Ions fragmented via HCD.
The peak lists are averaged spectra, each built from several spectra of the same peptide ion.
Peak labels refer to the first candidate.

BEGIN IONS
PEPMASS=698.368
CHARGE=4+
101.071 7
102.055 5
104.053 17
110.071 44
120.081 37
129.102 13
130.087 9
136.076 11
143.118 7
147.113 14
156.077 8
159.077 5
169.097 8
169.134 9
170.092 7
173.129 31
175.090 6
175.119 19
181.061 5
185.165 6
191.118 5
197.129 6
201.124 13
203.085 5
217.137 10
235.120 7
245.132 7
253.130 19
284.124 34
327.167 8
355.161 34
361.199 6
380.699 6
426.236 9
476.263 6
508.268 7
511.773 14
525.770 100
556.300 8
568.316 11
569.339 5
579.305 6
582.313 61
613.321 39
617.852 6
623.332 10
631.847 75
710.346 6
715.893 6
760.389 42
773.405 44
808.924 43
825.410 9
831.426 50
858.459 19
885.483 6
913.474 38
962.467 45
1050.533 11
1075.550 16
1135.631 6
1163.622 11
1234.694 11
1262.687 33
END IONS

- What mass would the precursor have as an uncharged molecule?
  With 1.00728 as the proton mass, (m/z − 1.00728) × 4 = 2789.443 Da.

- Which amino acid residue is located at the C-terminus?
  H = histidine.

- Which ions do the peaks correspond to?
  156.077 [y1], 253.130 [y2], 556.300 [y4], 613.321 [y5], 760.389 [y6], 380.699 [y6^2+], 831.426 [y7], 962.467 [y8], 1075.550 [y9], 623.332 [y11^2+], 569.339 [b5], 913.474 [b9], 1050.533 [b10], 525.770 [b10^2+], 1163.622 [b11], 582.313 [b11^2+], 1262.687 [b12], 631.847 [b12^2+], 715.893 [b14^2+], 773.405 [b15^2+], 808.924 [b16^2+], 858.459 [b17^2+], 235.120 [y2-H2O], 579.305 [y10-NH3^2+], 170.092 [b3-H2O^2+], 885.483 [a9], 1135.631 [a11], 1234.694 [a12], 169.097 [internal PA], 169.134 [internal VP-CO], 175.090 [internal MA-CO], 197.129 [internal VP], 203.085 [internal MA], 217.137 [internal IM-CO], 245.132 [internal IM], 284.124 [internal PAD], 355.161 [internal PADA], 361.199 [internal GFR], 508.268 [internal FGFR], 102.055 [immonium E], 104.053 [immonium M], 110.071 [immonium H], 120.081 [immonium F]

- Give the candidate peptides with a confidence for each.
  RAEIVAGSEHIVPADAVIMAFGFRPH
Reliability: 99%
Not ruled out: none

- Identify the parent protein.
  Glutamate synthase [NADPH] small chain (gltD, P09832), residues 379 to 404.

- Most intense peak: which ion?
  m/z 525.770 = b10^2+; the first 10 residues (RAEIVAGSEH), charge 2+.

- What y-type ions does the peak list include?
  y1, y2, y4, y5, y6, y7, y8, y9 and y11.

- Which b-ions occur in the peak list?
  b5, b9, b10, b11, b12, b14, b15, b16 and b17.